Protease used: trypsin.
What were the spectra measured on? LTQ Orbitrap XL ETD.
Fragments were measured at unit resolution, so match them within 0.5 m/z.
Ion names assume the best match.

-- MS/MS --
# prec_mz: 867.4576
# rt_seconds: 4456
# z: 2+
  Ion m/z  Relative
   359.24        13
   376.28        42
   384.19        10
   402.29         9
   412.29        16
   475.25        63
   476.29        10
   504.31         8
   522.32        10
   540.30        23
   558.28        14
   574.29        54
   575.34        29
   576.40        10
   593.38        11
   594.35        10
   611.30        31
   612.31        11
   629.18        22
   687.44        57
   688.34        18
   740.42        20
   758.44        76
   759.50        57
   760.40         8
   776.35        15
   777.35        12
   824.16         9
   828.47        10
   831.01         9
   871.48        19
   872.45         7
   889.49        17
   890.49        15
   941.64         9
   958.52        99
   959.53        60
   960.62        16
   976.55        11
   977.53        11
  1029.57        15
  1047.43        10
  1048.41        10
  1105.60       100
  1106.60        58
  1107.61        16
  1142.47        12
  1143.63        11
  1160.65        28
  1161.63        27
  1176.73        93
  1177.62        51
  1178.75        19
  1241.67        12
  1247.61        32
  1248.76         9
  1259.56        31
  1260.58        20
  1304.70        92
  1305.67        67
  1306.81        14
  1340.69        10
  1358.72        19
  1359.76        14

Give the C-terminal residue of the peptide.
That is lysine (K).

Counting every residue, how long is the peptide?
The peptide is 18 residues long.

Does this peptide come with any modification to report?
No, none to report.

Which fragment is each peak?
{"376.28": "y3 +NDK", "475.25": "y4 +V", "574.29": "y5 +V", "687.44": "y6 +L", "758.44": "y7 +A", "958.52": "y9 +IS", "1105.60": "y10 +F", "1176.73": "y11 +A", "1247.61": "y12 +A", "1304.70": "y13 +G", "558.28": "b7", "629.18": "b8 +A", "776.35": "b9 +F", "889.49": "b10 +I", "976.55": "b11 +S", "1047.43": "b12 +A", "1160.65": "b13 +L", "1259.56": "b14 +V", "1358.72": "b15 +V", "740.42": "y7-18", "828.47": "y8-17", "412.29": "b5-18", "540.30": "b7-18", "611.30": "b8-18", "871.48": "b10-18", "1029.57": "b12-18", "1142.47": "b13-18", "1241.67": "b14-18", "1340.69": "b15-18", "402.29": "a5", "476.29": "y4 iso1", "612.31": "b8-18 iso1", "688.34": "y6 iso1", "872.45": "b10-18 iso1", "959.53": "y9 iso1", "1106.60": "y10 iso1", "1143.63": "b13-18 iso1", "1177.62": "y11 iso1", "1248.76": "y12 iso1", "1260.58": "b14 iso1", "1305.67": "y13 iso1", "1359.76": "b15 iso1"}

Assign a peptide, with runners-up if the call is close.
DGSGIGAAFISALVVNDK
Match probability: 99%
Could also be: none found